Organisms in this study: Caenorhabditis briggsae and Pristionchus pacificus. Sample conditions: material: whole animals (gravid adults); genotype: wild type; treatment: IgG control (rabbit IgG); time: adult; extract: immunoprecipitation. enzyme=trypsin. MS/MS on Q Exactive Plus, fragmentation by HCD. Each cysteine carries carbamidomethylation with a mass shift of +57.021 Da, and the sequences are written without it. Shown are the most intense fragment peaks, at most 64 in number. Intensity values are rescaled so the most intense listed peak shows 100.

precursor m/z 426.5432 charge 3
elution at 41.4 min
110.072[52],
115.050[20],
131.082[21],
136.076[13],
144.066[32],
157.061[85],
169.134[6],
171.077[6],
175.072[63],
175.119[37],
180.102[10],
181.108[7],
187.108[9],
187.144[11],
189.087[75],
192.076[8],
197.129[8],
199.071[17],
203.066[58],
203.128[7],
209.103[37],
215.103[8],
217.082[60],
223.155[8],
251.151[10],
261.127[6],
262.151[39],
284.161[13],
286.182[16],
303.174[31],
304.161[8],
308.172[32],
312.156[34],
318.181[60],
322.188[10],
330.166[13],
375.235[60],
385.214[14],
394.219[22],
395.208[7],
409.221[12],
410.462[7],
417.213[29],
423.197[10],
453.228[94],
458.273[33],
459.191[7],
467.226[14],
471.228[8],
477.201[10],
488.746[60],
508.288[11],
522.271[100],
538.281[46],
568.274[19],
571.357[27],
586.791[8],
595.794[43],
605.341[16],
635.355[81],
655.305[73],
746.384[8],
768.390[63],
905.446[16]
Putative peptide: SDVAHLSTYER, 0.99
Formula: C54H84N16O20
Calculated monoisotopic mass: 1276.6048 Da
Matched intensity: 40%
Bond coverage: 10 of 10
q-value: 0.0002
From protein: Peptidase (WBGene00116896, A0A2A6D0E2)
Taxon: Pristionchus pacificus
Observed mass: 1276.608 Da
Identified fragments: 175.119 = y1, 304.161 = y2, 467.226 = y3, 568.274 = y4, 655.305 = y5, 768.390 = y6, 905.446 = y7, 453.228 = y7^2, 488.746 = y8^2, 538.281 = y9^2, 595.794 = y10^2, 203.066 = b2, 586.791 = y10-H2O^2, 175.072 = a2, 308.172 = VAH internal, 322.188 = AHL internal, 409.221 = AHLS internal, 423.197 = DVAH internal, 110.072 = imm(H), 136.076 = imm(Y)